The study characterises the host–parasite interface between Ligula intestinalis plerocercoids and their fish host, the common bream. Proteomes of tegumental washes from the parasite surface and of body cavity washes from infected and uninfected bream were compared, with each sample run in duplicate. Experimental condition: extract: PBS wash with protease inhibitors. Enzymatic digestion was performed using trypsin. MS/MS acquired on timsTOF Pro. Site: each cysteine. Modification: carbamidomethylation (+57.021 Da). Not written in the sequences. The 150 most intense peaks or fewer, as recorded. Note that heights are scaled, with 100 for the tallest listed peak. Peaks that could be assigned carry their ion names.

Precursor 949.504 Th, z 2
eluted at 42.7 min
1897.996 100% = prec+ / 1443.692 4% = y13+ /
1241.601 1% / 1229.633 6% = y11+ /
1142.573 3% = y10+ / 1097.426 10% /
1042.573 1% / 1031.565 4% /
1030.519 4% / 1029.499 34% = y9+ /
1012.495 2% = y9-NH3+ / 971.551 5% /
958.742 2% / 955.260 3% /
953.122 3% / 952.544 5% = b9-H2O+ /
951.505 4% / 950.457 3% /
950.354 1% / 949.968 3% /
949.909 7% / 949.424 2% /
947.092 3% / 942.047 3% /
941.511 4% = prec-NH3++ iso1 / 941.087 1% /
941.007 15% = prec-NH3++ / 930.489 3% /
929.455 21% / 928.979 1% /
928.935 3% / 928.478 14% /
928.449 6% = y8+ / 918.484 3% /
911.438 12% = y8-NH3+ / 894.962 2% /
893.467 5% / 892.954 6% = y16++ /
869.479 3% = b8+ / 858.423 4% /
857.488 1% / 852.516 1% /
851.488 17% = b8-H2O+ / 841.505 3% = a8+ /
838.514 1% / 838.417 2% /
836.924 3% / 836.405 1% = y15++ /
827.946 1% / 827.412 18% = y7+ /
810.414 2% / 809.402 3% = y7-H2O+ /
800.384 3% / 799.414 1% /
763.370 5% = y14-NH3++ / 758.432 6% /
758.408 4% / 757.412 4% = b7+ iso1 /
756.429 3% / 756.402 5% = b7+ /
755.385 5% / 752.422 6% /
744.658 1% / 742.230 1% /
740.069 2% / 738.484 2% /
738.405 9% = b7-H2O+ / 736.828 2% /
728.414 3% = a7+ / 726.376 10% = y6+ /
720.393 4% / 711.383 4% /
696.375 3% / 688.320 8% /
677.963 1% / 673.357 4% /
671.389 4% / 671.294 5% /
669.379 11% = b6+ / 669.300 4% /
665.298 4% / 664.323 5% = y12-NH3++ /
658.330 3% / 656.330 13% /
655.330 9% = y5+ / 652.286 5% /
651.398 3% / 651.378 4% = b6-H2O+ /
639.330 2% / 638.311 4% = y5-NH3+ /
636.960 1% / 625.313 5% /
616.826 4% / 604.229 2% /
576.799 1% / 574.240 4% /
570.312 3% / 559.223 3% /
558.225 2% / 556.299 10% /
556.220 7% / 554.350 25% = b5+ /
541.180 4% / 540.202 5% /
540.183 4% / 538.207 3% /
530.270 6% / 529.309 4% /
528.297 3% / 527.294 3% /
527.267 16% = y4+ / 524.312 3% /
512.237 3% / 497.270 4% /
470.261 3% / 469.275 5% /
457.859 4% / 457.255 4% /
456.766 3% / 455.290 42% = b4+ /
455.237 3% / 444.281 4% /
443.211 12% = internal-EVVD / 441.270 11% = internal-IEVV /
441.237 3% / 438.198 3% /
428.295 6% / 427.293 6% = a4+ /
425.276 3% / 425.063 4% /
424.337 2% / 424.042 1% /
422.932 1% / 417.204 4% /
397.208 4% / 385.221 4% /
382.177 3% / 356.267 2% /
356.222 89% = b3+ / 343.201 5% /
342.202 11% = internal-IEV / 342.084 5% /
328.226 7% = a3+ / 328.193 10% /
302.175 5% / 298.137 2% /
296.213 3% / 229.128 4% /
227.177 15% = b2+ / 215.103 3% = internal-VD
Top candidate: IIEVVDSITTTAQSHQR
How sure: 0.99
Molecular formula: C80H136N24O29
Explained intensity: 57%
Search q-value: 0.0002
Neutral mass: 1896.993 Da